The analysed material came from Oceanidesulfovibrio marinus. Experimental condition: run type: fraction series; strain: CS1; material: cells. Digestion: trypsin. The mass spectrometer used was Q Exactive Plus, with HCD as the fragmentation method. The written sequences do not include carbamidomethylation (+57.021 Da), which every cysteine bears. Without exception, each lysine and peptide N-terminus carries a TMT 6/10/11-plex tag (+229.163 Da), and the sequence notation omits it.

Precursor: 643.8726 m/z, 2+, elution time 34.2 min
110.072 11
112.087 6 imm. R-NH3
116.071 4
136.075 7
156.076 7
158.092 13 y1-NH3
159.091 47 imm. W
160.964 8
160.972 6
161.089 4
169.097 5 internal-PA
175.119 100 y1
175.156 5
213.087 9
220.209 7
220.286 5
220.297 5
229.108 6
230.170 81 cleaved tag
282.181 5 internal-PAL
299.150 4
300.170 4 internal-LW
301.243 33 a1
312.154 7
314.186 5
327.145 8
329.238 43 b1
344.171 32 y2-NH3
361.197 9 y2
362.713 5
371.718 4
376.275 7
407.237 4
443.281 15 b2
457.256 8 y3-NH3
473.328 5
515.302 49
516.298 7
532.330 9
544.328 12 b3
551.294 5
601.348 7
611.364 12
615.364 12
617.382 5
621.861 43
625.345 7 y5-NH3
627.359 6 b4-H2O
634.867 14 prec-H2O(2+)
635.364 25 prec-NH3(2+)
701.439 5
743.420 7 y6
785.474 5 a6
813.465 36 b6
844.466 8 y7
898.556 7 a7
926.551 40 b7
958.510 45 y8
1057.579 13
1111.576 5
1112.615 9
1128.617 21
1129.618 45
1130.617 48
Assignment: VNTTPALWR
Probability: 99%
Modifications: only the fixed ones
Formula: C56[13C]4H96N15[15N]O15
Error: -3.0 ppm
Explained intensity: 59%
Order not fixed by the main ion series: T4-A6